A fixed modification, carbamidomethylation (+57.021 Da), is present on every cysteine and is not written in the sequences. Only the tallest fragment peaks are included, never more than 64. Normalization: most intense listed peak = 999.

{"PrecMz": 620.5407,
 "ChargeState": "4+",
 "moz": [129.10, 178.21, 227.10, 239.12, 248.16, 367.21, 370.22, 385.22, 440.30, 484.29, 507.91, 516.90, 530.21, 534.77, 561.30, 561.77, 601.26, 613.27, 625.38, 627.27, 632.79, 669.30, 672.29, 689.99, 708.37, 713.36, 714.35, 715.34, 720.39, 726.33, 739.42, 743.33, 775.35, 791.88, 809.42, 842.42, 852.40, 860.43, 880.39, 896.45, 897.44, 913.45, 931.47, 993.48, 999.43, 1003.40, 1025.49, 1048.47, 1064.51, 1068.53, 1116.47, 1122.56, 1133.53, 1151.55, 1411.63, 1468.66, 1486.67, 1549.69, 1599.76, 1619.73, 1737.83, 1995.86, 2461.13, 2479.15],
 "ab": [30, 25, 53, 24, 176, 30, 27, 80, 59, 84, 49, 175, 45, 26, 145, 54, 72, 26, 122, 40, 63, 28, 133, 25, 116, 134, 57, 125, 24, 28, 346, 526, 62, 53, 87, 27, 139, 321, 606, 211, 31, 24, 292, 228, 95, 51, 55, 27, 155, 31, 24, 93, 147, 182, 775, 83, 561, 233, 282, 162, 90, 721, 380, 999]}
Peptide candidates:
1. ERDEAAAHLASMEHAFNDVHTK - 90%
2. REDEAAAHLASMEHAFNDVHTK - 10%
PTMs: none
Chemical formula: C104H159N33O36S
Matched intensity: 73%
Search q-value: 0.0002
Measured neutral mass: 2478.134 Da
Order not shown by the fragments: E1-A5, M12-E13, N17-D18, T21-K22
Fragment assignments, assuming the first:
mz,ion
248.16,y2
385.22,y3
484.29,y4
713.36,y6
860.43,y7
931.47,y8
1068.53,y9
534.77,y9++
1486.67,y13
1599.76,y14
601.26,b5
672.29,b6
743.33,b7
880.39,b8
993.48,b9
1064.51,b10
1151.55,b11
1411.63,b13
516.90,b14+++
1619.73,b15
1995.86,b18
129.10,y1-H2O
367.21,y3-H2O
842.42,y7-H2O
913.45,y8-H2O
1468.66,y13-H2O
1133.53,b11-H2O
632.79,b12-H2O++
715.34,a7
852.40,a8
2479.15,prec
239.12,int(HT)

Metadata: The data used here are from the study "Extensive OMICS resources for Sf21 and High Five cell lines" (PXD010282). The study's record names Spodoptera frugiperda and Trichoplusia ni. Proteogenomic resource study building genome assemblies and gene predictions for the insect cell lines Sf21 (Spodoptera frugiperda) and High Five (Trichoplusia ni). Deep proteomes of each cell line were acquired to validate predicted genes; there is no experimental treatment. Experimental condition: strain: High Five; material: cells; extract: tryptic peptides, high pH reversed-phase prefractionated; method: MaxQuant Andromeda peak list, HCD FTMS. Proteolysis: trypsin. The peak lists were processed by MaxQuant, which moves fragments of known charge to their 1+ m/z.